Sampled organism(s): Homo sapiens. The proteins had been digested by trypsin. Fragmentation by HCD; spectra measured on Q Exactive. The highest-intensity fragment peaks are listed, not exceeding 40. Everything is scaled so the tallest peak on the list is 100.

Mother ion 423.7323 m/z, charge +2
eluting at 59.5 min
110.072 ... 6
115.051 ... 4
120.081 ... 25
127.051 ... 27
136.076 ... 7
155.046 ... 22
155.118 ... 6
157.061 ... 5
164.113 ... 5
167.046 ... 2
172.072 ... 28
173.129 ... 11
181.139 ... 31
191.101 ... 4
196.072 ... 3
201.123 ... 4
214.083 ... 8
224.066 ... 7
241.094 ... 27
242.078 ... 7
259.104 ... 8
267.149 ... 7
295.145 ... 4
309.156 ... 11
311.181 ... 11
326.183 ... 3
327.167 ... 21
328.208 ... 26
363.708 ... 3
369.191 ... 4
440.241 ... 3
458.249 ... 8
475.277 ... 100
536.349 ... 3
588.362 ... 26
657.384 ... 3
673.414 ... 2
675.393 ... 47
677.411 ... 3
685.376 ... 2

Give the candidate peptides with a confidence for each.
GNSLFFR[Label:13C(6)] (prob. 99%)

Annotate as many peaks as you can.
{"y(1)+": 181.139, "y(2)+": 328.208, "y(3)+": 475.277, "y(4)+": 588.362, "y(5)+": 675.393, "b(2)+": 172.072, "b(3)+": 259.104, "y(1)-NH3+": 164.113, "y(2)-NH3+": 311.181, "y(3)-NH3+": 458.249, "y(5)-H2O+": 657.384, "b(2)-NH3+": 155.046, "b(3)-H2O+": 241.094, "b(3)-NH3+": 242.078, "internal SL-CO": 173.129, "internal SL": 201.123, "internal FF-CO": 267.149, "internal FF": 295.145, "F immonium": 120.081}

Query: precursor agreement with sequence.
That is an error of +1.1 ppm, since the calculated m/z is 423.7318.

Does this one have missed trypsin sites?
There are none.

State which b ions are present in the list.
b2 and b3.